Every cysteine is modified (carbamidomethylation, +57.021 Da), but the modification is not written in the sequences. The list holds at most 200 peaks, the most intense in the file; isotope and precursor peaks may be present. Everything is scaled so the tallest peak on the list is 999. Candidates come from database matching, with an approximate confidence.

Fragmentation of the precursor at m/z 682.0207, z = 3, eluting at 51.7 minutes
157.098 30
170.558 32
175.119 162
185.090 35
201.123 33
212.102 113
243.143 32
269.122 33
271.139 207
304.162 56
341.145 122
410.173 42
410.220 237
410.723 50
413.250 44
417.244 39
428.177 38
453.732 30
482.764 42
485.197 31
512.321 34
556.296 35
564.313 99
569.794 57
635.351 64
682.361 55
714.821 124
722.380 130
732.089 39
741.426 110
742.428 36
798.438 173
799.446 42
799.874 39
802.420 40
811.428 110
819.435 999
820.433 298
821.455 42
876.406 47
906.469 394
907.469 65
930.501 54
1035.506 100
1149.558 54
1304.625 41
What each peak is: y1 +R (175.12); y2 +E (304.16); y3 +L (417.24); y4 +F (564.31); y5 +A (635.35); y6 +S (722.38); y7 +P (819.44); y7^2 (410.22); y8 +S (906.47); y8^2 (453.73); y9 +E (1035.51); y10 +N (1149.56); b4 (512.32); b6 +TQ (741.43); b7 +G (798.44); b10^2 +PNE (569.79); y7-NH3 (802.42); int. SP-CO (157.10); int. SP (185.09); int. PN (212.10); int. GPN (269.12); int. PNE (341.15); int. K(gg)GI (413.25); int. PNES (428.18); y7^2 isotope (410.72); b6 isotope (742.43); b7 isotope (799.45); y7 isotope (820.43); y8 isotope (907.47)
Top candidate: VK(gg)GITQGPNESPSAFLER - 99%
Monoisotopic mass: 2043.0385 Da
Share of listed intensity explained: 79%
Observed mass: 2043.040 Da

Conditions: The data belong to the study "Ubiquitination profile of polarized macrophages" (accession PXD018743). The sample was obtained from Mus musculus. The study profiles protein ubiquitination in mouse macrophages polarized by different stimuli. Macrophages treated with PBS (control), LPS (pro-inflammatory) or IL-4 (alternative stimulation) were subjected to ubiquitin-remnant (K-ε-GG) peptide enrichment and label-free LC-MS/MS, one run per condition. Enzymatic digestion was performed using trypsin. Note that the data were acquired on Q Exactive with HCD fragmentation.